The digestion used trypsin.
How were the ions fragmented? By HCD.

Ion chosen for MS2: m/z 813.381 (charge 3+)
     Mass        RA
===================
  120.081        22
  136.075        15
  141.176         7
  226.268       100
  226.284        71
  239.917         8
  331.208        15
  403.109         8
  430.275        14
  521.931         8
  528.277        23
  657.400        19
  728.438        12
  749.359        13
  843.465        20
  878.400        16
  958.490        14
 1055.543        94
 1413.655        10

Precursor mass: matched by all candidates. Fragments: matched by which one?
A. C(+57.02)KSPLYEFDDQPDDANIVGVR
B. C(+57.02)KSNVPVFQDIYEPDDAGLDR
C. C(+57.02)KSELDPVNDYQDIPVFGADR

A.

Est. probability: 99%
What each peak is: 120.081: F immonium, 136.075: Y immonium, 331.208: y3+, 430.275: y4+, 528.277: y10++, 657.400: y6+, 728.438: y7+, 749.359: b6+, 843.465: y8+, 878.400: b7+, 958.490: y9+, 1055.543: y10+, 1413.655: y13+